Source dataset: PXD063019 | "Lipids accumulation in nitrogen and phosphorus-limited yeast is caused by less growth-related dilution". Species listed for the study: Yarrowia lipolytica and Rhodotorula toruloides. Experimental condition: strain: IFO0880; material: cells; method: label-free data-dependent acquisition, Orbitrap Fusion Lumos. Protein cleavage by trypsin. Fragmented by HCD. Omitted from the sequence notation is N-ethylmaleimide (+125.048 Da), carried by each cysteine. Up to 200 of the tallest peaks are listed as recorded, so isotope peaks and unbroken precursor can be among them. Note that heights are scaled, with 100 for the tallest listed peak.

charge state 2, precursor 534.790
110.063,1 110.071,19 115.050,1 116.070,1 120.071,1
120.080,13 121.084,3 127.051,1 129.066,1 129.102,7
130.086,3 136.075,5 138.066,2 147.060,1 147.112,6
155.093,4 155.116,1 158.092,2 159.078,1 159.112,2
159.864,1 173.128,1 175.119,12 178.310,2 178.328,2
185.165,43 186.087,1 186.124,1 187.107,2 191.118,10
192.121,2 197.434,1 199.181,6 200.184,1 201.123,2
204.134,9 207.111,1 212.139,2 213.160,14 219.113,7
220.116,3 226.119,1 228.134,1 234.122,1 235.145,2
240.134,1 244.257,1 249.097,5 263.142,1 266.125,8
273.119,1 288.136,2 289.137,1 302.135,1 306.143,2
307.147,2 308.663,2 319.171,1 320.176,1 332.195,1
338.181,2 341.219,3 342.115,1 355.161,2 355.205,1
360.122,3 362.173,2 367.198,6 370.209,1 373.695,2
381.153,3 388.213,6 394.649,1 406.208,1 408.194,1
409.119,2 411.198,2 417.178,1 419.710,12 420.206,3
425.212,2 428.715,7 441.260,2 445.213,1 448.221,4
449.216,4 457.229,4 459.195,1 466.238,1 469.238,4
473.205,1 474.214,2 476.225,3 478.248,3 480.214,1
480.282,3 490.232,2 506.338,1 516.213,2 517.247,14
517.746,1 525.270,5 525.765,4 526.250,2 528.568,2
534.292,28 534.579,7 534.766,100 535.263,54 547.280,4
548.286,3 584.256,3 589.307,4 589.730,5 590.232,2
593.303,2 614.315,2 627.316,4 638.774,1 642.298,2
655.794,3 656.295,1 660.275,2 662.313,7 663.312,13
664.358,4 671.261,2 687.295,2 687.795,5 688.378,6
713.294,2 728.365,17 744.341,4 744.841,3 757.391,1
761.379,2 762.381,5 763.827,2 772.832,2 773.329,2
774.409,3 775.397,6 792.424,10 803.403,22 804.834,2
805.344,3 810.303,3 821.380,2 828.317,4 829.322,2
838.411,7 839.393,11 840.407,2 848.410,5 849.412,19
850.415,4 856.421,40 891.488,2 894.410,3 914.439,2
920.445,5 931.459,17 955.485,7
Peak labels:
147.112,y1
204.134,y2
367.198,y3
480.282,y4
627.316,y5
728.365,y6
856.421,y7
428.715,y7²⁺
955.485,y8
478.248,y8²⁺
213.160,b2
341.219,b3
589.307,b5
129.102,y1-H2O
130.086,y1-NH3
186.124,y2-H2O
187.107,y2-NH3
792.424,y7-CH4SO
838.411,y7-H2O
839.393,y7-NH3
419.710,y7-H2O²⁺
420.206,y7-NH3²⁺
891.488,y8-CH4SO
185.165,a2
362.173,internal TM(ox)L
490.232,internal QTM(ox)L
136.075,imm(Y)
Plausible peptides:
1. LVQTM(ox)LYGK 99%
Modifications: oxidation on M5; Formula: C48H81N11O14S; Theoretical neutral mass: 1067.5685 Da; Bonds covered: 8 of 8; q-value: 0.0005; Order not fixed by the main ion series: none
Another precursor seems to contribute: FASVDVESGR, charge 2, m/z 533.76; its peaks: y1 175.119, b2 219.113, b3 306.143, y3 319.171, y5 547.280, y6 662.313, y7 761.379, y8 848.410